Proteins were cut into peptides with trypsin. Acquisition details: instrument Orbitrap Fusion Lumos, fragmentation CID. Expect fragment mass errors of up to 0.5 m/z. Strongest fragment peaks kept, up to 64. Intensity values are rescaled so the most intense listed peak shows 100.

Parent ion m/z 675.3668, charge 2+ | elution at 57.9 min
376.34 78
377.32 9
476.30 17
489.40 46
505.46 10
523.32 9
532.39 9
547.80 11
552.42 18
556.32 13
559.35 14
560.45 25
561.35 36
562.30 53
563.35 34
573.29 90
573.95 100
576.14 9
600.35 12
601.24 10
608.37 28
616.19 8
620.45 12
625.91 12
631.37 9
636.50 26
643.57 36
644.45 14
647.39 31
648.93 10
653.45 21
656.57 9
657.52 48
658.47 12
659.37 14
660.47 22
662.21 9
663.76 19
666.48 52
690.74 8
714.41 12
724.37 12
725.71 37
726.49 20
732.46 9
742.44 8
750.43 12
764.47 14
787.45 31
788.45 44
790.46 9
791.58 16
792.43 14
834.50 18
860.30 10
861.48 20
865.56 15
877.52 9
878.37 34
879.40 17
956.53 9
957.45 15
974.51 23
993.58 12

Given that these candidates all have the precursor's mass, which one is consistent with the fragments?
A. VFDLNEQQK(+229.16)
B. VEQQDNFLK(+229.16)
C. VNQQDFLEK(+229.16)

B (VEQQDNFLK(+229.16)).

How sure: 0.99
Fragment annotation:
- 376.34: y1
- 489.40: y2
- 636.50: y3
- 750.43: y4
- 865.56: y5
- 993.58: y6
- 561.35: y7++
- 625.91: y8++
- 600.35: b5
- 714.41: b6
- 861.48: b7
- 974.51: b8
- 956.53: b8-H2O
- 957.45: b8-NH3
- 666.48: p-H2O++
- 377.32: y1 13C